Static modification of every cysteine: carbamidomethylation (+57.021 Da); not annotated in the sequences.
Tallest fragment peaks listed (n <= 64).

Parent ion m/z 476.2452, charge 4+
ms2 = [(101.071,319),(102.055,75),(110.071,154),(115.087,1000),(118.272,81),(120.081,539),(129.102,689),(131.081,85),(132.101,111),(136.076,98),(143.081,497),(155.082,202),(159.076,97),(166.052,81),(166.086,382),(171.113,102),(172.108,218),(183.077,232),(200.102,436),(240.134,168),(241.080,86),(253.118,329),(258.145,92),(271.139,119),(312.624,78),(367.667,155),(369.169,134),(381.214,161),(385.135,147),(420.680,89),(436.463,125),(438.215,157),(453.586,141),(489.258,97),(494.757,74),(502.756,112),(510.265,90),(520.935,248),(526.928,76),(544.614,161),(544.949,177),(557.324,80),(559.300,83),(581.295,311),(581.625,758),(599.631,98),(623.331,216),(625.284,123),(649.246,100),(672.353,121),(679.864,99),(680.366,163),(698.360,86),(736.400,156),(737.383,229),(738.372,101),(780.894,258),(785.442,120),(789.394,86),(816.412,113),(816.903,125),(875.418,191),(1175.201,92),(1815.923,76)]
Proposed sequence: AAQASDLEKIHLDEKSF
Assignment confidence: near certain
Alternatives: none found
Mods: none; Calculated mass: 1900.9531 Da; Error: -0.7 ppm; Bond coverage: 13 of 16; Protein: Transaldolase (TALDO1, P37837); Protein positions: 278-294; Species: Homo sapiens; Order taken from the database: E8-K9, D13-E14
Peak annotations:
115.087 → a(2)
120.081 → imm F
143.081 → b(2)
200.102 → int(AQ)
166.086 → y(1)
253.118 → y(2)
101.071 → imm Q
780.894 → y(13)++
520.935 → y(13)+++
737.383 → y(12)++
172.108 → int(AQ-CO)
623.331 → y(10)++
875.418 → y(7)
544.949 → y(14)+++ iso1
240.134 → int(EK-H2O)
680.366 → y(11)++ iso1
381.214 → y(3)
544.614 → y(14)+++
438.215 → y(7)++
110.071 → imm H
453.586 → y(11)+++
816.903 → b(15)-NH3++
625.284 → y(5)
271.139 → b(3)
816.412 → y(14)++
738.372 → y(6)
679.864 → y(11)++
159.076 → int(AS)
258.145 → int(EK)
131.081 → int(AS-CO)
102.055 → imm E
494.757 → y(8)++

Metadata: Organism of origin: Homo sapiens. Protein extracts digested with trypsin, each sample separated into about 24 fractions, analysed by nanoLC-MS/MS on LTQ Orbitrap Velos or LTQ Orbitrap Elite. Fragmentation was done with HCD.